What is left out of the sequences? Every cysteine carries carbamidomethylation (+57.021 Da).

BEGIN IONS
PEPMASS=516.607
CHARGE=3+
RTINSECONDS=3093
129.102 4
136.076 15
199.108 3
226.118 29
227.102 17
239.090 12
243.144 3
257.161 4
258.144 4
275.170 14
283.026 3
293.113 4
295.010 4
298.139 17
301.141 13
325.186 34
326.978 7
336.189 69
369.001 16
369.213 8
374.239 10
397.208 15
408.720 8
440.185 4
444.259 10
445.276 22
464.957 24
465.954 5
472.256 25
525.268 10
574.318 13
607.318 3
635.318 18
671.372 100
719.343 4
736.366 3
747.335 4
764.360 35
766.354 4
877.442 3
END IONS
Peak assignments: 129.102 y1-H2O, 136.076 Y immonium, 199.108 int PE-CO, 226.118 b2, 227.102 int PE, 257.161 y2-H2O, 258.144 y2-NH3, 275.170 y2, 293.113 int YE, 298.139 int PEA, 325.186 b3, 336.189 y6++, 374.239 y3, 397.208 int PEAV, 444.259 a4, 445.276 y4, 472.256 b4, 525.268 int PEAVQ, 574.318 y5, 635.318 b5, 671.372 y6, 736.366 a6, 747.335 b6-NH3, 764.360 b6, 877.442 b7
Proposed peptide: PQVFYELPEAVQK (confidence 0.99)
Monoisotopic mass: 1546.8031 Da | Intensity explained: 80% | Bonds covered: 10 of 12 | Protein: DNA polymerase iota (POLI, Q9UNA4) | Protein positions: 710-722 | Observed mass: 1546.799 Da | Order not shown by the fragments: P1-Q2, Q12-K13

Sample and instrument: Material from Homo sapiens was analysed. Fragmentation used: HCD.